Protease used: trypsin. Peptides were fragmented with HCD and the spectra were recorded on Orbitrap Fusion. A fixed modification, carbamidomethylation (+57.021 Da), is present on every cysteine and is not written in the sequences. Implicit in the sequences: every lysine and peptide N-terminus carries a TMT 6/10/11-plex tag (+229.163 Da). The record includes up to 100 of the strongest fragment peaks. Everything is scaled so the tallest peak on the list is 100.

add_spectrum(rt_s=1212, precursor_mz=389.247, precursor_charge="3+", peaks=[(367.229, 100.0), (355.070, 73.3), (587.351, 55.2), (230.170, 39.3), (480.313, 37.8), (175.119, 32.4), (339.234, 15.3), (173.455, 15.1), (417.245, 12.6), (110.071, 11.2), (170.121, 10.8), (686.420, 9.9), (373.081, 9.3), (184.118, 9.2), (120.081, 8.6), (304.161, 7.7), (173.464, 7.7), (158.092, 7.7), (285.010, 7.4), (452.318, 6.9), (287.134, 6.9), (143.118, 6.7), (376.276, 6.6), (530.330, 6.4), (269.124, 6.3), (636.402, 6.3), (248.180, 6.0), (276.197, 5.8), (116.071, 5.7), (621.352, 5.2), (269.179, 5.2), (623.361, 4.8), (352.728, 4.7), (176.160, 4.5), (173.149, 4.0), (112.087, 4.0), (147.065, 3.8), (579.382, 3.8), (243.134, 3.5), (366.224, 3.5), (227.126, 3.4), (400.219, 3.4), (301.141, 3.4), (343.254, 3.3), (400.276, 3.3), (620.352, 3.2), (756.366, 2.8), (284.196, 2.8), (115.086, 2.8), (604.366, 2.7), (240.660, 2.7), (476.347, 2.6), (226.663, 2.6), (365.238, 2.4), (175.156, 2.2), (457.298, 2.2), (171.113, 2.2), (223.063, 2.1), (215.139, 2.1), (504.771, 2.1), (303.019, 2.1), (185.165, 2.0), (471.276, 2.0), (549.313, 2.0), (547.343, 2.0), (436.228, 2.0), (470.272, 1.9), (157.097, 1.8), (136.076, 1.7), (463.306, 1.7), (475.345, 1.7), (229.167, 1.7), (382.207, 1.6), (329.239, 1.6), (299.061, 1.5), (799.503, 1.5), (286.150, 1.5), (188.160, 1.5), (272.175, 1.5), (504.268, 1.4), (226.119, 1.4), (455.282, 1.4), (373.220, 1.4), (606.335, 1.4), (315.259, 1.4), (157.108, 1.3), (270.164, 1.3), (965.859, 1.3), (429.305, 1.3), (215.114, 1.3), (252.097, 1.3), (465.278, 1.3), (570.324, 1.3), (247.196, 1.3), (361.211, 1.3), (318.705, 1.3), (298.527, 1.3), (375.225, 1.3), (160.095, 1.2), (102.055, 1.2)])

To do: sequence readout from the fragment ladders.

The precursor ion at m/z 389.247 carries charge 3+, so its neutral mass is 1164.719 Da.

y-ion series, C-terminus onward, starting at 19.018 (water plus a proton):
y1 175.119: +156.101 = R
y2 304.161: +129.042 = E
y3 417.245: +113.084 = L/I
y4 530.330: +113.085 = L/I
y5 587.351: +57.021 = G
y6 686.420: +99.069 = V
y7 799.503: +113.083 = L/I
From the last y ion to the whole peptide (MH+): 366.22 = H with the terminal +229.16

The b ladder begins at 1.007 (a proton) and is read from the N-terminus:
b1 367.229: +366.222 = H with the terminal +229.16
b2 480.313: +113.084 = L/I
b3 579.382: +99.069 = V
b4 636.402: +57.020 = G

We match the spectrum to HLVGLIER, calculated mass 1164.718 Da. Note that the steps do not separate L from I.

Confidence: 99%
Assignments:
102.06: imm E
110.07: imm H
112.09: imm R-17
143.12: int(GL-28)
157.10: int(VG)
157.11: y1-18
158.09: y1-17
171.11: int(GL)
175.12: y1
184.12: b1^2
215.14: int(IE-28)
230.17: whole tag
240.66: b2^2
243.13: int(IE)
284.20: int(GLI)
286.15: y2-18
287.13: y2-17
304.16: y2
318.71: b4^2
339.23: a1
367.23: b1
400.22: y3-17
417.25: y3
452.32: a2
480.31: b2
530.33: y4
570.32: y5-17
579.38: b3
587.35: y5
636.40: b4
686.42: y6
799.50: y7